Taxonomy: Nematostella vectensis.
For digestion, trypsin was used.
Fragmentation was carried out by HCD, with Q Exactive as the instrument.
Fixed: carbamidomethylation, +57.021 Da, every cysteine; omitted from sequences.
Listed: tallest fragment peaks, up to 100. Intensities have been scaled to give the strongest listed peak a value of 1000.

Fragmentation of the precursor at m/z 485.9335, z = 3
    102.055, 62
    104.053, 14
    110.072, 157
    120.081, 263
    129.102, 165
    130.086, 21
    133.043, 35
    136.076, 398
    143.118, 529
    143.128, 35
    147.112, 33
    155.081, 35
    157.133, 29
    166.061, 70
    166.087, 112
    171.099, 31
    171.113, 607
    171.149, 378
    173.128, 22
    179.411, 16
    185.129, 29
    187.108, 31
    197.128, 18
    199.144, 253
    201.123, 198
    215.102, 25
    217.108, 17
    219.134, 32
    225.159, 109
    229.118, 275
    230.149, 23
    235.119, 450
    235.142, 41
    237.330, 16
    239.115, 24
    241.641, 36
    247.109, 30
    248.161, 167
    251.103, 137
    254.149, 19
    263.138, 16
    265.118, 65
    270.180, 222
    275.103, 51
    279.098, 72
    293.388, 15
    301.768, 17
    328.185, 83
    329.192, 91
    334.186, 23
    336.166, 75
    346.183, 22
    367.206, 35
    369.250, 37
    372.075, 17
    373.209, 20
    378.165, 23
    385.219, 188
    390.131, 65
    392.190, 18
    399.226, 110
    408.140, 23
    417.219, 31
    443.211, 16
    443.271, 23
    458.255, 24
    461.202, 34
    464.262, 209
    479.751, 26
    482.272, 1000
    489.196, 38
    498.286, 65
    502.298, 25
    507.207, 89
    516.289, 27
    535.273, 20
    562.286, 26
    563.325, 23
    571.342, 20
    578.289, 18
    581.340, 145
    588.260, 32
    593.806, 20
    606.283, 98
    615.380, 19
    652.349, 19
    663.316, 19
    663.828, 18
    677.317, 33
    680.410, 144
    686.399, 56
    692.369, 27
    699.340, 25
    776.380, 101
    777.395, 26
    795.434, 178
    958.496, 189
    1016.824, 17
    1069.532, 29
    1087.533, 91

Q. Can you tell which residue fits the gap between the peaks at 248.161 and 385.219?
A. The two peaks differ by 137.058; this matches histidine (H), residue mass 137.059.

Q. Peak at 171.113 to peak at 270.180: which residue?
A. Observed 99.067, residue mass 99.068, matched to valine (V).

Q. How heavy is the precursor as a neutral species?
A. By the relation M = (m/z − 1.00728) × 3, M is 1454.779 Da.

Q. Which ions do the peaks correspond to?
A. 482.272 y4 | 171.113 b2 | 143.118 a2 | 235.119 int PH | 136.076 Y immonium | 171.149 int VV-CO | 229.118 int VE | 199.144 int VV | 270.180 b3 | 464.262 y4-H2O | 201.123 int VE-CO | 958.496 y8 | 385.219 y3 | 795.434 y7 | 248.161 y2 | 129.102 y1-H2O | 110.072 H immonium | 581.340 y5 | 680.410 y6 | 251.103 int YD-CO | 399.226 int AVVE | 776.380 b7 | 1087.533 y9 | 507.207 int VEYD | 328.185 int VVE | 336.166 int PHT | 279.098 int YD | 498.286 b5 | 390.131 int EYD-H2O | 102.055 E immonium | 369.250 b4 | 241.641 y4^2 | 367.206 y3-H2O | 147.112 y1 | 187.108 int DV-CO | 1069.532 y9-H2O | 479.751 y8^2 | 215.102 int DV | 239.115 int HT | 408.140 int EYD | 563.325 y5-H2O | 378.165 int YDV | 334.186 int VPH | 230.149 y2-H2O | 130.086 y1-NH3 | 593.806 y10^2 | 535.273 y9-H2O^2 | 197.128 int VP

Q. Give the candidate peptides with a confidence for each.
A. VAVVEYDVVPHTK
Match confidence: firm, 99%

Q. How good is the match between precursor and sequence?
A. The error is +1.2 ppm, given a calculated m/z of 485.9329.

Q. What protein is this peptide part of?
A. VWFA domain-containing protein (NEMVEDRAFT_v1g242423, A7S2L7), residues 250 to 262.

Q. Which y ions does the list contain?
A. y1, y2, y3, y4, y5, y6, y7, y8, y9 and y10.